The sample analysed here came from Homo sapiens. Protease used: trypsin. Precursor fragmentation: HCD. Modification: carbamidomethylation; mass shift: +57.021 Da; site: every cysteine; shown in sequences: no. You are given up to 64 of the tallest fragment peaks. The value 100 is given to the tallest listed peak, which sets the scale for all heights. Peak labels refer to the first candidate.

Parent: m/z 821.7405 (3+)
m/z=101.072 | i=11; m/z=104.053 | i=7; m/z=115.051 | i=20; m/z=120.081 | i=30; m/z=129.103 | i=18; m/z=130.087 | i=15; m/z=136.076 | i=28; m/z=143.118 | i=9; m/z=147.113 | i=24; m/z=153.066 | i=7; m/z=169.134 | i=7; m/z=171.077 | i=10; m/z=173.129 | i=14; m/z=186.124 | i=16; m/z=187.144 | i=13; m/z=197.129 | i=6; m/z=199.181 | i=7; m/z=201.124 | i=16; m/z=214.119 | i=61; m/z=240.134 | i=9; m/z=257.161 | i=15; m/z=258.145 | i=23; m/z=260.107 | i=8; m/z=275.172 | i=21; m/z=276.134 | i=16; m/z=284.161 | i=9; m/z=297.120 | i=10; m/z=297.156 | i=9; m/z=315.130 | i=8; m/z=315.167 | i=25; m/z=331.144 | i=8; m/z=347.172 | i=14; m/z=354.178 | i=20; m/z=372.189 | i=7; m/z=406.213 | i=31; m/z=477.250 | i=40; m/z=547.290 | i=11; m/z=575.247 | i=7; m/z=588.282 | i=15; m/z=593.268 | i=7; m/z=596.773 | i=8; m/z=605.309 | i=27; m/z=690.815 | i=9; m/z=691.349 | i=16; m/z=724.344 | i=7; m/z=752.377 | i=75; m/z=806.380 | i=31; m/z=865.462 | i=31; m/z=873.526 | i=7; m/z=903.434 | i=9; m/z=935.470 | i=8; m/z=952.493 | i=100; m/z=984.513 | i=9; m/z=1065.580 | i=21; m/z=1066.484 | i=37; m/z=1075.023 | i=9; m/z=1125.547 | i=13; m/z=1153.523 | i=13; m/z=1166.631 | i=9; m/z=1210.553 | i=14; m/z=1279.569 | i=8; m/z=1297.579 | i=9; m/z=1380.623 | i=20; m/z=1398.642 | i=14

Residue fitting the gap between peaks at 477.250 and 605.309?
The gap amounts to 128.059; the matching residue is glutamine (Q) at residue mass 128.059.

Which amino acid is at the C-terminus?
Lysine, K.

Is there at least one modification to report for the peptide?
Yes. Present: carbamylation on the N-terminus.

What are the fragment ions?
y8 952.493
y6 752.377
b2 214.119
y4 477.250
b7 806.380
y3 406.213
y7 865.462
imm(F) 120.081
imm(Y) 136.076
y5 605.309
b3 315.167
y1 147.113
y2-NH3 258.145
y2 275.172
y9 1065.580
b1 115.051
b4-H2O 354.178
b13-H2O 1380.623
y1-H2O 129.103
internal FQ 276.134
a2 186.124
b6 691.349
internal VT 201.124
y1-NH3 130.087
y2-H2O 257.161
y5-NH3 588.282
b11 1210.553
internal VT-CO 173.129
b13 1398.642
internal FQA 347.172
b10 1153.523
y20(2+) 1125.547
imm(Q) 101.072
b13-H2O(2+) 690.815
b8 903.434
b12 1297.579
y10 1166.631
b3-H2O 297.156
y19(2+) 1075.023
b11-H2O(2+) 596.773
b12-H2O 1279.569
internal QAM 331.144
internal MQ 260.107
y8-NH3 935.470
b4 372.189
imm(M) 104.053

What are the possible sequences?
  [+43.0058]-AVTGYRDPYSGSTISLFQAMQK 0.99

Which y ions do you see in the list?
y1, y2, y3, y4, y5, y6, y7, y8, y9, y10, y19 and y20.

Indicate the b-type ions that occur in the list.
b1, b2, b3, b4, b6, b7, b8, b10, b11, b12 and b13.

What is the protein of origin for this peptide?
Plectin (PLEC, Q15149), residues 3569 to 3590.

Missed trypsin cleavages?
The count is 1, after R6.